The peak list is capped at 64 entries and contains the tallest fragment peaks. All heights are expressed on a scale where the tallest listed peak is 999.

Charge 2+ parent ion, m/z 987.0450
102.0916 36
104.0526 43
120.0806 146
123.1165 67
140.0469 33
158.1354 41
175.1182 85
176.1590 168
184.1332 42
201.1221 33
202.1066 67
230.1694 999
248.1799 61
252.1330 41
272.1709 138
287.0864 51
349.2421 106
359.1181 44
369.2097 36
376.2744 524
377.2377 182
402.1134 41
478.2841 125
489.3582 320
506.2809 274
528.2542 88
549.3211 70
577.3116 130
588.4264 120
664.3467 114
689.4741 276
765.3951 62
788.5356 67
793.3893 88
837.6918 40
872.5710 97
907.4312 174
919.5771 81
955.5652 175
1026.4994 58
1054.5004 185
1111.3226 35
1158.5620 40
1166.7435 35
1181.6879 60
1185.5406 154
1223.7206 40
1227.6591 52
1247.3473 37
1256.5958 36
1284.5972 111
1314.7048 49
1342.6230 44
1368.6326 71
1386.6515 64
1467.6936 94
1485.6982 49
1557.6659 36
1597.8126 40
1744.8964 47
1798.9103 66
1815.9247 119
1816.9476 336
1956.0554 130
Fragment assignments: 376.2744 [y1 +K(tmt)], 489.3582 [y2 +L], 588.4264 [y3 +V], 689.4741 [y4 +T], 788.5356 [y5 +V], 919.5771 [y6 +M], 377.2377 [b1 +(tmt)-F], 506.2809 [b2 +E], 577.3116 [b3 +A], 664.3467 [b4 +S], 793.3893 [b5 +E], 907.4312 [b6 +N], 1054.5004 [b7 +F], 1185.5406 [b8 +M], 1284.5972 [b9 +V], 1597.8126 [b12 +TVL], 1368.6326 [b10-NH3], 1467.6936 [b11-NH3], 349.2421 [a1], 478.2841 [a2], 549.3211 [a3], 765.3951 [a5], 1026.4994 [a7], 201.1221 [internal-VT], 104.0526 [imm(M)], 120.0806 [imm(F)], 230.1694 [tag ion]
Rank 1: (tmt)-FEASENFMVTVLK(tmt) (firm, 99%)
Modifications: a TMT 6/10/11-plex tag on the N-terminus and a TMT 6/10/11-plex tag on K13 | Calculated monoisotopic mass: 1972.0745 Da | Matched intensity: 64% | Taxon: Nematostella vectensis | Residues whose order the peaks leave open: none

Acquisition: The biological material was derived from Nematostella vectensis. Recorded for this sample: material: decellularized mesoglea (extracellular matrix). Cleaved with trypsin. Acquisition instrument: Q Exactive.